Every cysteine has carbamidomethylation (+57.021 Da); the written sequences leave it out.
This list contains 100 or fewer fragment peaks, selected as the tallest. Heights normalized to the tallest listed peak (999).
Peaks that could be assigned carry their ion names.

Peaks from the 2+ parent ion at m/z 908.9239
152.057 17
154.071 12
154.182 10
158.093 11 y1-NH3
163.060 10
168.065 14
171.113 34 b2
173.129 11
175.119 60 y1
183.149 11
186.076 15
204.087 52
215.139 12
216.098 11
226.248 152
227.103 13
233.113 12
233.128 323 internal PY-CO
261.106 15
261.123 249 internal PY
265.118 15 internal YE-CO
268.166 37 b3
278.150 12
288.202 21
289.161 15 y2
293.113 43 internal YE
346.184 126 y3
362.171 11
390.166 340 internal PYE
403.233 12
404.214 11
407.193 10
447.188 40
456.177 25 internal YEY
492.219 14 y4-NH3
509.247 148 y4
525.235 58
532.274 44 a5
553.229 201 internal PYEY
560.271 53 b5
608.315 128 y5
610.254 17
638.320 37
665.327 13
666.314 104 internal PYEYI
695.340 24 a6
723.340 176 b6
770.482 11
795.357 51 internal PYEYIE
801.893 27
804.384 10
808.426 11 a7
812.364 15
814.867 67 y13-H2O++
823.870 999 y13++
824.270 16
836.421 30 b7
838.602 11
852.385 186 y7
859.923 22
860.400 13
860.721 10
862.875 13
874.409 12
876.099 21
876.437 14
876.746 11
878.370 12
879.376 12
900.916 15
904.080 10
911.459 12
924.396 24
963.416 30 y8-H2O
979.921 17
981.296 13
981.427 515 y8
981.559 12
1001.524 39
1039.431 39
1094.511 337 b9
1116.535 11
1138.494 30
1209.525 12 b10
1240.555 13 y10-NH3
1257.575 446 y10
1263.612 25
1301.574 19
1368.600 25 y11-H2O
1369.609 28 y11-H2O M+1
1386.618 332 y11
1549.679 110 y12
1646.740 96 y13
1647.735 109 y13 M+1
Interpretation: GIPYEYIEEDVYGNR
Probability correct: 0.99
Calculated mass: 1815.8315 Da
Matched intensity: 83%
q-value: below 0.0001
Precursor neutral mass: 1815.833 Da
Order taken from the database: G1-I2

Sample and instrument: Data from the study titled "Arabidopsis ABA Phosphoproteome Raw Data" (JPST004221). The origin of the sample is Arabidopsis thaliana. Sample details: strain: Col-0; genotype: wild type; material: root; treatment: abscisic acid (ABA); dose: 50 µM; time: 0 min; extract: phosphopeptide enrichment (HAMMOC). Cleavage enzyme: trypsin. How were the spectra acquired? On Q Exactive, using HCD.